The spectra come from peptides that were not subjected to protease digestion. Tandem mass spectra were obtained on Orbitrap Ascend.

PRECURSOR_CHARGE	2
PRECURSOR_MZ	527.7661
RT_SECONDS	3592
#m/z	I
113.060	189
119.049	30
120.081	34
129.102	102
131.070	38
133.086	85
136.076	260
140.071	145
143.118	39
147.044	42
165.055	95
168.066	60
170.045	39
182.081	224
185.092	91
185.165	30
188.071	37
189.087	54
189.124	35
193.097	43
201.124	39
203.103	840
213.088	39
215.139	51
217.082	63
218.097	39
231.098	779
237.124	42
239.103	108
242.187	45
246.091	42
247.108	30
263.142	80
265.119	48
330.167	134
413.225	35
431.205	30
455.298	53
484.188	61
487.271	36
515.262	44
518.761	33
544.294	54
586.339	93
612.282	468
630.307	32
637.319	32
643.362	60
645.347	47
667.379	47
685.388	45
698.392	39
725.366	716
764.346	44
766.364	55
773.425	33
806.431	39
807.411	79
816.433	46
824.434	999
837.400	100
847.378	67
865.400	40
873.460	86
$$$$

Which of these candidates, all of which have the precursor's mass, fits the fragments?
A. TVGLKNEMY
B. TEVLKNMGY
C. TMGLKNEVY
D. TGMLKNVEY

Pick B, TEVLKNMGY. Tally of matched b and y ions: 3 for A, 10 for B, 3 for C and 3 for D.

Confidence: 99%
Interpreted peaks: 824.434 (y7) | 203.103 (a2) | 231.098 (b2) | 725.366 (y6) | 612.282 (y5) | 136.076 (Y immonium) | 182.081 (y1) | 330.167 (b3) | 239.103 (y2) | 807.411 (y7-NH3) | 484.188 (y4) | 455.298 (internal-VLKN) | 667.379 (b6-H2O) | 816.433 (b7) | 685.388 (b6) | 242.187 (internal-LK) | 246.091 (internal-NM) | 213.088 (b2-H2O) | 218.097 (internal-NM-CO) | 487.271 (internal-LKNM) | 518.761 (prec-H2O(2+)) | 431.205 (internal-KNMG)